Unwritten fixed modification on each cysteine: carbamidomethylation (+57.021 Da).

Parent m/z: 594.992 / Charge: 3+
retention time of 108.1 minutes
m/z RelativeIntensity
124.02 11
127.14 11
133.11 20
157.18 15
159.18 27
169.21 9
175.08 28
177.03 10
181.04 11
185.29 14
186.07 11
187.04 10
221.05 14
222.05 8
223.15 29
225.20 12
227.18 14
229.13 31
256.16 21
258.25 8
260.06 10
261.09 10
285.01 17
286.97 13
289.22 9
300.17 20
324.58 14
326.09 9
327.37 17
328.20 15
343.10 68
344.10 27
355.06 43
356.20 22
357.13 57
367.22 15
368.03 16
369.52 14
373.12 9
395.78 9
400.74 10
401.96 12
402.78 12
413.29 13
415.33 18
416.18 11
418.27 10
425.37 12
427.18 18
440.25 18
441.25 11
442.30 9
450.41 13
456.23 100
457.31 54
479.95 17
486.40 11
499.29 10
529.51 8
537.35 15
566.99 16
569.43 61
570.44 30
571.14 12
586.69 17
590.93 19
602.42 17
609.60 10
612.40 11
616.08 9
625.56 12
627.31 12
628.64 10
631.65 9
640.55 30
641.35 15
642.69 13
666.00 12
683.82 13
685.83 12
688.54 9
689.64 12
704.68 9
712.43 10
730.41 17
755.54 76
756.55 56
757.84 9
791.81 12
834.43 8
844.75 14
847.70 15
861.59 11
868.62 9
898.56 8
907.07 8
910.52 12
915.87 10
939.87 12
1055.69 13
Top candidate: GSADSVLVDAIDAILPAR (very strong)
Modified residues: none | Intensity explained: 26% | Cleavages seen: 8 of 17 | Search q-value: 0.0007 | From protein: Glutamate--tRNA ligase 1 (gltX1, A9W910) | Measured neutral mass: 1781.954 Da | Order not fixed by the main ion series: G1-S5, V6-A10, P16-A17
Ion assignments: y1 175.08, y2-NH3 or y4++ 229.13, y3 343.10, b5 418.27, y4 456.23, y5 569.43, y5 13C 570.44, y6 640.55, y6 13C 641.35, y7 755.54, y8 868.62

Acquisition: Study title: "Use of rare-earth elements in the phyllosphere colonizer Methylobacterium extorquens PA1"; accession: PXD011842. Sample: Methylorubrum extorquens PA1. Experimental condition: strain: PA1; material: bacterial cells. Digestion enzyme: trypsin. Fragmentation was carried out by HCD, with Orbitrap Fusion as the instrument. The fragment scans are low resolution (about ±0.5 m/z).